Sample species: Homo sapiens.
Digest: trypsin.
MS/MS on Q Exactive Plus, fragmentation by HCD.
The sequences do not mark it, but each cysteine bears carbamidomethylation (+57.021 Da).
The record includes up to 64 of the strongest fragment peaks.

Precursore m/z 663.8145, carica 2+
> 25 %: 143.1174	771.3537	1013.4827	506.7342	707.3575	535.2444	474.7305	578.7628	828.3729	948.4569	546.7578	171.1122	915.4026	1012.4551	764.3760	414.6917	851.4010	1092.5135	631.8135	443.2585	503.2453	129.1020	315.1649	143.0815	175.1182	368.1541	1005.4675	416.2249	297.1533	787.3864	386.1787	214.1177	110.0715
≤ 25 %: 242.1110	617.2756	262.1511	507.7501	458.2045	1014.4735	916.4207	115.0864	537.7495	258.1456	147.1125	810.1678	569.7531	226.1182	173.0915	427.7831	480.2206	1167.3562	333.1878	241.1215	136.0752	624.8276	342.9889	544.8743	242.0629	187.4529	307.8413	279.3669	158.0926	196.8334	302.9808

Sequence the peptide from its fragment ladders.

The precursor's neutral mass is 1325.614 Da, given m/z 663.8145 and charge 2+.

y ions, from the C-terminus, starting at water plus a proton (19.018):
y1 175.1182: +156.1004 = R
y2 262.1511: +87.0329 = S
y3 333.1878: +71.0367 = A
y4 480.2206: +147.0328 = M(+15.99)
y5 617.2756: +137.0550 = H
y7 771.3537: +154.0781 = maybe G + P; order not shown
y8 828.3729: +57.0192 = G
y9 915.4026: +87.0297 = S
y10 1012.4551: +97.0525 = P
Difference between MH+ and the last y ion: 314.17 = maybe K + W; order not shown

b ions in order from the N-terminus, measured from a proton (1.007):
b2 171.1122: +170.1049 = maybe A + V, or G + L/I; order not shown
b3 258.1456: +87.0334 = S
b4 315.1649: +57.0193 = G

From these steps alone: [170.1049]SGPSG[154.0781]HM[Oxidation]ASR.

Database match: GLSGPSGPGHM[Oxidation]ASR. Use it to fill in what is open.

GL accounts for the 170.1049 gap (calc. 170.106).
PG accounts for the 154.0781 gap (calc. 154.074).
The peptide's calculated mass is 1325.615 Da.

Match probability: 99%
Labelled peaks: a(2) (143.1174); y(7) (771.3537); y(10)++ (506.7342); y(7)-CH4SO (707.3575); y(11)++ (535.2444); y(10)-CH4SO++ (474.7305); y(12)++ (578.7628); y(8) (828.3729); y(10)-CH4SO (948.4569); y(12)-CH4SO++ (546.7578); b(2) (171.1122); y(9) (915.4026); y(10) (1012.4551); y(8)-CH4SO (764.3760); y(8)++ (414.6917); y(12)-CH4SO (1092.5135); precursor-CH4SO++ (631.8135); y(11)-CH4SO++ (503.2453); b(4) (315.1649); y(1) (175.1182); y(4)-CH4SO (416.2249); b(4)-H2O (297.1533); y(7)++ (386.1787); imm H (110.0715); internal-SGP (242.1110); y(5) (617.2756); y(2) (262.1511); y(9)++ (458.2045); b(3) (258.1456); y(12)-H2O++ (569.7531); y(4) (480.2206); y(3) (333.1878); y(1)-NH3 (158.0926)
Likely also present: AAATPESQEPQAK [z=2] - b(2) (143.0815); y(1) (147.1125); b(3) (214.1177); y(4) (443.2585); y(7) (787.3864); y(9) (1013.4827)